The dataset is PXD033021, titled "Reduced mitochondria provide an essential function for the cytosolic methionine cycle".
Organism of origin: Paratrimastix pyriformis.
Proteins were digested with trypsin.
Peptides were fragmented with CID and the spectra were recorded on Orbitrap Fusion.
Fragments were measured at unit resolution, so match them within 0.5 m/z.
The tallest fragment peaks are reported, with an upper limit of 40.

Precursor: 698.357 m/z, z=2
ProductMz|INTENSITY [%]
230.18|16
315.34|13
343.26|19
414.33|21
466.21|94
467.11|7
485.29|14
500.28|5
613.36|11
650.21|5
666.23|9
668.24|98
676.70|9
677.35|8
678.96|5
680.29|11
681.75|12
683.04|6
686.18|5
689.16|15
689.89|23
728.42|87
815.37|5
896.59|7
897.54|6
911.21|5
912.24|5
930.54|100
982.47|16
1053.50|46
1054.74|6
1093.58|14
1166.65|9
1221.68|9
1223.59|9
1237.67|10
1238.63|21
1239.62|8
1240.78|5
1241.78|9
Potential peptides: {"[TMT6plex]-IAAQDSDYQR": 0.99}
Modifications: a TMT 6/10/11-plex tag on the N-terminus
Formula: C56[13C]4H95N16[15N]O21
Calculated mass: 1394.6993 Da
Intensity explained: 73%
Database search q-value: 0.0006
Protein match: EF-hand domain-containing protein (PAPYR_8418, A0ABQ8UE53)
Protein positions: 160-169
Assigned peaks: 315.34 -> a1 | 343.26 -> b1 | 414.33 -> b2 | 466.21 -> y3 | 467.11 -> y3 13C | 485.29 -> b3 | 613.36 -> b4 | 650.21 -> y5-H2O | 668.24 -> y5 | 689.16 -> precursor-H2O++ | 728.42 -> b5 | 815.37 -> b6 | 930.54 -> b7 | 982.47 -> y8 | 1053.50 -> y9 | 1093.58 -> b8 | 1221.68 -> b9